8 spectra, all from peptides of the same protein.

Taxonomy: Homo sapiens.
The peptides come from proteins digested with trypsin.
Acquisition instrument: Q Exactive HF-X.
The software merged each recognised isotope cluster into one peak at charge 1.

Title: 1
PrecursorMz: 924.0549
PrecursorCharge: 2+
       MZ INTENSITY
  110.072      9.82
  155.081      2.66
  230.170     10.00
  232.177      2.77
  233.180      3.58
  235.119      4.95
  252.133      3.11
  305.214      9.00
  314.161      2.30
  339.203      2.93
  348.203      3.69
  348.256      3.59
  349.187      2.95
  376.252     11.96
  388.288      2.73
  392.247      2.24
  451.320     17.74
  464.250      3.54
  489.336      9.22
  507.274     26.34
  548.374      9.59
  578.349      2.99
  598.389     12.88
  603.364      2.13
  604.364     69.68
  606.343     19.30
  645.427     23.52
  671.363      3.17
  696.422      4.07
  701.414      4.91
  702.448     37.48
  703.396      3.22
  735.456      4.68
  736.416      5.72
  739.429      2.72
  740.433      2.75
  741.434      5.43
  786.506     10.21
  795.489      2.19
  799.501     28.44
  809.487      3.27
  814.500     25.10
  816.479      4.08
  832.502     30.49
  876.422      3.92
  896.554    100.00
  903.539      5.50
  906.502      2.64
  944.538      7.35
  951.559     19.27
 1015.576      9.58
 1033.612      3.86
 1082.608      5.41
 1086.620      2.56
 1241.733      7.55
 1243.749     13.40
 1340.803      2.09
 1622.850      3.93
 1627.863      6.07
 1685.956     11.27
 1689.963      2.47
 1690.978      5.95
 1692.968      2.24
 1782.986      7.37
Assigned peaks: 451.320 -> y1 +K(+304.21) | 548.374 -> y2 +P | 645.427 -> y3 +P | 702.448 -> y4 +G | 799.501 -> y5 +P | 896.554 -> y6 +P | 1033.612 -> y7 +H | 1243.749 -> y9 +PL | 376.252 -> b1 +(+304.21)-A | 489.336 -> b2 +L | 604.364 -> b3 +D | 701.414 -> b4 +P | 814.500 -> b5 +L | 951.559 -> b6 +H | 348.256 -> a1 | 786.506 -> a5 | 155.081 -> internal-PG | 235.119 -> internal-HP | 252.133 -> internal-PPG | 348.203 -> internal-PLH | 349.187 -> internal-PPGP | 110.072 -> imm(H) | 305.214 -> intact tag
Peptide call: (+304.21)-ALDPLHPPGPPK(+304.21)
How sure: 99%

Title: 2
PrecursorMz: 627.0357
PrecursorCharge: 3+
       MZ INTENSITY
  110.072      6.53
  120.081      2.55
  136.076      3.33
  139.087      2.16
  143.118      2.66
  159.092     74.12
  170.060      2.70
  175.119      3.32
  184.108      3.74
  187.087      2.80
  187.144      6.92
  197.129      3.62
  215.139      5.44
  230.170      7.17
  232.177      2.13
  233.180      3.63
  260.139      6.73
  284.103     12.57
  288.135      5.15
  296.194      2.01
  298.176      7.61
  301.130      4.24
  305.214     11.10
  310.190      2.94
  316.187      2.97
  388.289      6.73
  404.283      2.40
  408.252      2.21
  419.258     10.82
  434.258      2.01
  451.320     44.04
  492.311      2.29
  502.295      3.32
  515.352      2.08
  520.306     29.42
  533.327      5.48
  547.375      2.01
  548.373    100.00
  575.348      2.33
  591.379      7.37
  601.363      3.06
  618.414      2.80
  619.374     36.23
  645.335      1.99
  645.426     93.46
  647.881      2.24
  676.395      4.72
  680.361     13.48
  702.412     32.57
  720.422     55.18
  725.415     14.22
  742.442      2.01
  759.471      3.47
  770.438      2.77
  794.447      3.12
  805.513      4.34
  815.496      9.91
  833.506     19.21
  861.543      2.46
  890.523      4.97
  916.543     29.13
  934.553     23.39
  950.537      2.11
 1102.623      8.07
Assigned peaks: 451.320 -> y1 +K(+304.21) | 548.373 -> y2 +P | 645.426 -> y3 +P | 759.471 -> y4 +N | 419.258 -> b1 +(+304.21)-N | 520.306 -> b2 +T | 619.374 -> b3 +V | 720.422 -> b4 +T | 833.506 -> b5 +L | 934.553 -> b6 +T | 742.442 -> y4-NH3 | 502.295 -> b2-H2O | 601.363 -> b3-H2O | 702.412 -> b4-H2O | 815.496 -> b5-H2O | 916.543 -> b6-H2O | 1102.623 -> b7-H2O | 492.311 -> a2 | 591.379 -> a3 | 805.513 -> a5 | 187.144 -> internal-TL-CO | 197.129 -> internal-TL-H2O | 215.139 -> internal-TL | 260.139 -> internal-TW-CO | 288.135 -> internal-TW | 298.176 -> internal-TLT-H2O | 301.130 -> internal-WN | 316.187 -> internal-TLT | 159.092 -> imm(W) | 305.214 -> intact tag
Peptide call: (+304.21)-NTVTLTWNPPK(+304.21)
How sure: 99%

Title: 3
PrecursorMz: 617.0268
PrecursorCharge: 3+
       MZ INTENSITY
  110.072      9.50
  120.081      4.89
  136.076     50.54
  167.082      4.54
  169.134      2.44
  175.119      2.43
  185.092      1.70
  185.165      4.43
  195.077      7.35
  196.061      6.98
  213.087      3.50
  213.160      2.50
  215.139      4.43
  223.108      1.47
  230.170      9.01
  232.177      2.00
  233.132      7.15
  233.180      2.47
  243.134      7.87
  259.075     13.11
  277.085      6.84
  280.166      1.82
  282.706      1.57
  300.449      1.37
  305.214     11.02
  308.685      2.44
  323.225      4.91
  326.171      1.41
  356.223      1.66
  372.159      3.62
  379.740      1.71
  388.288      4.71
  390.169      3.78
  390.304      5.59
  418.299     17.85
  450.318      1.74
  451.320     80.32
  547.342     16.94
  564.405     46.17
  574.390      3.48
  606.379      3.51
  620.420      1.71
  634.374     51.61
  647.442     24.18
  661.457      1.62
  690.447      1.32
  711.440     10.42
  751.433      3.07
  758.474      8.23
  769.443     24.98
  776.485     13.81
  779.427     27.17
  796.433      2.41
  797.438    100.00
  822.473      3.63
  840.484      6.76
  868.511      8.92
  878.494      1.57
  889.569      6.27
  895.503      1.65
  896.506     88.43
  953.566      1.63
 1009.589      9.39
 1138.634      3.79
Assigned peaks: 451.320 -> y1 +K(+304.21) | 564.405 -> y2 +L | 282.706 -> y2++ | 711.440 -> y3 +M(+15.99) | 356.223 -> y3++ | 840.484 -> y4 +E | 953.566 -> y5 +I | 418.299 -> b1 +(+304.21)-I | 547.342 -> b2 +E | 634.374 -> b3 +S | 797.438 -> b4 +Y | 896.506 -> b5 +V | 1009.589 -> b6 +I | 1138.634 -> b7 +E | 647.442 -> y3-CH4SO | 776.485 -> y4-CH4SO | 822.473 -> y4-H2O | 889.569 -> y5-CH4SO | 779.427 -> b4-H2O | 878.494 -> b5-H2O | 390.304 -> a1 | 606.379 -> a3 | 769.443 -> a4 | 868.511 -> a5 | 185.165 -> internal-VI-CO | 213.160 -> internal-VI | 215.139 -> internal-IE-CO | 243.134 -> internal-IE | 259.075 -> internal-EM(+15.99)-H2O | 277.085 -> internal-EM(+15.99) | 372.159 -> internal-IEM(+15.99)-H2O | 390.169 -> internal-IEM(+15.99) | 136.076 -> imm(Y) | 305.214 -> intact tag
Peptide call: (+304.21)-IESYVIEM(+15.99)LK(+304.21)
How sure: 99%

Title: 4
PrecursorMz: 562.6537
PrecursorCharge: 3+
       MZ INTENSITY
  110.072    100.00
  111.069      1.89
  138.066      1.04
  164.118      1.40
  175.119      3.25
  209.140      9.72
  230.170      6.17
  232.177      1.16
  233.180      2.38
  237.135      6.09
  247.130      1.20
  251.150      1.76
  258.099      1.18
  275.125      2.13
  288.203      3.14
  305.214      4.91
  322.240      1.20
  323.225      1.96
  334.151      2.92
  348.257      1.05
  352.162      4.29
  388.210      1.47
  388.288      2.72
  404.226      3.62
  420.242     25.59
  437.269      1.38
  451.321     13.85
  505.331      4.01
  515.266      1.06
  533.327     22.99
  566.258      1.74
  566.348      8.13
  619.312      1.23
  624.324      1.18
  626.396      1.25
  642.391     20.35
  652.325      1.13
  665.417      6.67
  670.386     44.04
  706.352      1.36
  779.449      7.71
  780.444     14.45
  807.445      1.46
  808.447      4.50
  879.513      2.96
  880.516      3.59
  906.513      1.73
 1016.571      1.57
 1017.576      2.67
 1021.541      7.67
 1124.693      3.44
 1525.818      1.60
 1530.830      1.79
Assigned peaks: 451.321 -> y1 +K(+304.21) | 566.348 -> y2 +D | 665.417 -> y3 +V | 780.444 -> y4 +D | 879.513 -> y5 +V | 1016.571 -> y6 +H | 420.242 -> b1 +(+304.21)-D | 533.327 -> b2 +L | 670.386 -> b3 +H | 807.445 -> b4 +H | 404.226 -> b4++ | 906.513 -> b5 +V | 1021.541 -> b6 +D | 505.331 -> a2 | 642.391 -> a3 | 779.449 -> a4 | 209.140 -> internal-HV-CO | 237.135 -> internal-HV | 247.130 -> internal-HH-CO | 251.150 -> internal-LH | 275.125 -> internal-HH | 352.162 -> internal-HVD | 388.210 -> internal-LHH | 110.072 -> imm(H) | 305.214 -> intact tag
Peptide call: (+304.21)-DLHHVDVDK(+304.21)
How sure: 99%

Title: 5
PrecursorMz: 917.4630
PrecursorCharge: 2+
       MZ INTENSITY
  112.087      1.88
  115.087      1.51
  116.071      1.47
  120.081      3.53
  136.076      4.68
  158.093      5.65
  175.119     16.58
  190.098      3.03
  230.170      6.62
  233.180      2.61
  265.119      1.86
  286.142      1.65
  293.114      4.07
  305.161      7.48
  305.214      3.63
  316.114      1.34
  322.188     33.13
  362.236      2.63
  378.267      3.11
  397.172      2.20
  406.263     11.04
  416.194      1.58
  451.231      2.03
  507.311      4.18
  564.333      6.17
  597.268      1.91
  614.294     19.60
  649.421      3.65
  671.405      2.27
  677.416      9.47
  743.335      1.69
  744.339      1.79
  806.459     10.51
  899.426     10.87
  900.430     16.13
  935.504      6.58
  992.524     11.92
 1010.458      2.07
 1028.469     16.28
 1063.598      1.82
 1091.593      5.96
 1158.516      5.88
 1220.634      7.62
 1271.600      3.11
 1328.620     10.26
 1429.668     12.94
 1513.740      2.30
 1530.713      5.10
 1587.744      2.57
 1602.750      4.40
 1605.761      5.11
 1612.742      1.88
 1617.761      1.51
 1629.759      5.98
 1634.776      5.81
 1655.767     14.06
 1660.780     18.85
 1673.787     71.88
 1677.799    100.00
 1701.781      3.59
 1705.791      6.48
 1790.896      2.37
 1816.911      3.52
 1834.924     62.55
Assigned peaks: 175.119 -> y1 +R | 322.188 -> y2 +F | 451.231 -> y3 +E | 614.294 -> y4 +Y | 743.335 -> y5 +E | 899.426 -> y7 +GV | 1028.469 -> y8 +E | 406.263 -> b1 +(+304.21)-T | 507.311 -> b2 +T | 564.333 -> b3 +G | 677.416 -> b4 +L | 806.459 -> b5 +E | 935.504 -> b6 +E | 992.524 -> b7 +G | 1091.593 -> b8 +V | 1220.634 -> b9 +E | 158.093 -> y1-NH3 | 305.161 -> y2-NH3 | 597.268 -> y4-NH3 | 1010.458 -> y8-H2O | 378.267 -> a1 | 649.421 -> a4 | 1063.598 -> a8 | 286.142 -> internal-EGV | 316.114 -> internal-EEG | 112.087 -> imm(R-NH3) | 120.081 -> imm(F) | 136.076 -> imm(Y) | 305.214 -> intact tag
Peptide call: (+304.21)-TTGLEEGVEYEFR
How sure: 99%

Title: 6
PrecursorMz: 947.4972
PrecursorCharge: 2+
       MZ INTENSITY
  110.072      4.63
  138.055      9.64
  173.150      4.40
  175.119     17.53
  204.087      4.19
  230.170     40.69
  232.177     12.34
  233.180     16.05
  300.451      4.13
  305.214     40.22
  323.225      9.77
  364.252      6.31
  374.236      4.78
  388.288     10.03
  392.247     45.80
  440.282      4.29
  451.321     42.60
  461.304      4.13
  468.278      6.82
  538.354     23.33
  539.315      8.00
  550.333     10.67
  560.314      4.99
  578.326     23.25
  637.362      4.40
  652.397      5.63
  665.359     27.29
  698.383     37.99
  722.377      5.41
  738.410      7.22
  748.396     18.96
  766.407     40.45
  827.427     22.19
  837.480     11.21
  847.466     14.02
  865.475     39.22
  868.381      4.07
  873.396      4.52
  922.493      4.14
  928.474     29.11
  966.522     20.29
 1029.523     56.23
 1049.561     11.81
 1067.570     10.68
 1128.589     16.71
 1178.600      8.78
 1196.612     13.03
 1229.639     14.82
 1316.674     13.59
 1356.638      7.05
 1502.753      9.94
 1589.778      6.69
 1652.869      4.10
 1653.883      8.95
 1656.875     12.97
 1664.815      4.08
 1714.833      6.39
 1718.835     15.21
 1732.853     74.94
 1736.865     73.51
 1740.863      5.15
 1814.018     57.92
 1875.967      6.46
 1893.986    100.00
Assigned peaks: 451.321 -> y1 +K(+304.21) | 538.354 -> y2 +S | 698.383 -> y3 +C(+57.02) | 827.427 -> y4 +E | 928.474 -> y5 +T | 1029.523 -> y6 +T | 1128.589 -> y7 +V | 1229.639 -> y8 +T | 1316.674 -> y9 +S | 1502.753 -> y10 +W | 392.247 -> b1 +(+304.21)-S | 578.326 -> b2 +W | 665.359 -> b3 +S | 766.407 -> b4 +T | 865.475 -> b5 +V | 966.522 -> b6 +T | 1067.570 -> b7 +T | 1196.612 -> b8 +E | 1356.638 -> b9 +C(+57.02) | 560.314 -> b2-H2O | 748.396 -> b4-H2O | 847.466 -> b5-H2O | 1049.561 -> b7-H2O | 1178.600 -> b8-H2O | 364.252 -> a1 | 550.333 -> a2 | 637.362 -> a3 | 738.410 -> a4 | 837.480 -> a5 | 1893.986 -> precursor | 305.214 -> intact tag
Peptide call: (+304.21)-SWSTVTTEC(+57.02)SK(+304.21)
How sure: 99%

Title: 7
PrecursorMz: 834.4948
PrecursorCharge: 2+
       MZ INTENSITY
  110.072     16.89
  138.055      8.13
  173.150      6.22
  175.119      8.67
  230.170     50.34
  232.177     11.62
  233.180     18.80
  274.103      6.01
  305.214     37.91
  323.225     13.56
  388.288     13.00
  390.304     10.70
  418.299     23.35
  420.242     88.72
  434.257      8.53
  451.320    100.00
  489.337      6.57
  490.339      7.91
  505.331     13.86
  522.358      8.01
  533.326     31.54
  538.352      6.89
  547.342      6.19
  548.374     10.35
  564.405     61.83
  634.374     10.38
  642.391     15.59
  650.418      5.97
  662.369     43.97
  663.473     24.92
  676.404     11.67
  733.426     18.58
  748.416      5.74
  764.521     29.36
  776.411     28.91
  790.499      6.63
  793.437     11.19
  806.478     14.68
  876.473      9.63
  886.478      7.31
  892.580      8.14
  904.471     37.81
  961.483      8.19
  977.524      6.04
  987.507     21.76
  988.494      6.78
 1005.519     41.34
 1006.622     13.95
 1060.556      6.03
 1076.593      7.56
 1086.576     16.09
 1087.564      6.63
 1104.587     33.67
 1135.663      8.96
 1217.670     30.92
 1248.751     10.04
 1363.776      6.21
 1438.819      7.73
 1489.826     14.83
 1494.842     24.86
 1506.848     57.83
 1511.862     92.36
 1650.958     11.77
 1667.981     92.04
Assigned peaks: 451.320 -> y1 +K(+304.21) | 564.405 -> y2 +L | 663.473 -> y3 +V | 764.521 -> y4 +T | 892.580 -> y5 +Q | 1006.622 -> y6 +N | 1135.663 -> y7 +E | 1248.751 -> y8 +I | 420.242 -> b1 +(+304.21)-D | 533.326 -> b2 +I | 662.369 -> b3 +E | 776.411 -> b4 +N | 904.471 -> b5 +Q | 1005.519 -> b6 +T | 1104.587 -> b7 +V | 1217.670 -> b8 +L | 987.507 -> b6-H2O | 988.494 -> b6-NH3 | 1086.576 -> b7-H2O | 1087.564 -> b7-NH3 | 505.331 -> a2 | 634.374 -> a3 | 748.416 -> a4 | 876.473 -> a5 | 977.524 -> a6 | 1076.593 -> a7 | 1667.981 -> precursor | 305.214 -> intact tag
Peptide call: (+304.21)-DIENQTVLK(+304.21)
How sure: 99%

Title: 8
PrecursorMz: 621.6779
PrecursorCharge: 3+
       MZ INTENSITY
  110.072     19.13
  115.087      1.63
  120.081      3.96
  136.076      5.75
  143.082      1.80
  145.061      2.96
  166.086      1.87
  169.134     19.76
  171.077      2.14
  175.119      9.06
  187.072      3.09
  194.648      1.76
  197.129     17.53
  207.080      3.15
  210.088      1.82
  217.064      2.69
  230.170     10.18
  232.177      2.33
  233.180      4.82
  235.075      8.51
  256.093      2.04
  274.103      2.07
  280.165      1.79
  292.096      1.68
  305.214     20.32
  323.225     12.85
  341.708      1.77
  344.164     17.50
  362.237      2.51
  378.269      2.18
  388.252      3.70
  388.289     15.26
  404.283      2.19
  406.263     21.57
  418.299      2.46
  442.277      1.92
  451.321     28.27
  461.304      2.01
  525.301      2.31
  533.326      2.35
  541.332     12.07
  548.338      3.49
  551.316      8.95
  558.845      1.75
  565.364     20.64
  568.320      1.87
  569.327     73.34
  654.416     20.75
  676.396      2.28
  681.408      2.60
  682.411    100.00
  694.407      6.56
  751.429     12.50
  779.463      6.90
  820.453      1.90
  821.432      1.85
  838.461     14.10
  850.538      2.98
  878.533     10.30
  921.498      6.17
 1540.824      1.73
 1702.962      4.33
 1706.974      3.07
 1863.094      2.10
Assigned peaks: 451.321 -> y1 +K(+304.21) | 565.364 -> y2 +N | 694.407 -> y3 +E | 751.429 -> y4 +G | 838.461 -> y5 +S | 406.263 -> b1 +(+304.21)-T | 569.327 -> b2 +Y | 682.411 -> b3 +I | 779.463 -> b4 +P | 878.533 -> b5 +V | 548.338 -> y2-NH3 | 676.396 -> y3-H2O | 820.453 -> y5-H2O | 821.432 -> y5-NH3 | 921.498 -> y6-CH4SO | 551.316 -> b2-H2O | 378.269 -> a1 | 541.332 -> a2 | 654.416 -> a3 | 850.538 -> a5 | 145.061 -> internal-SG | 169.134 -> internal-PV-CO | 187.072 -> internal-GE | 197.129 -> internal-PV | 207.080 -> internal-M(+15.99)S-CO | 217.064 -> internal-M(+15.99)S-H2O | 235.075 -> internal-M(+15.99)S | 256.093 -> internal-SGE-H2O | 274.103 -> internal-SGE | 292.096 -> internal-M(+15.99)SG | 344.164 -> internal-PVM(+15.99) | 136.076 -> imm(Y) | 305.214 -> intact tag
Peptide call: (+304.21)-TYIPVM(+15.99)SGENK(+304.21)
How sure: 99%

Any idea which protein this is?
Titin (TTN, Q8WZ42).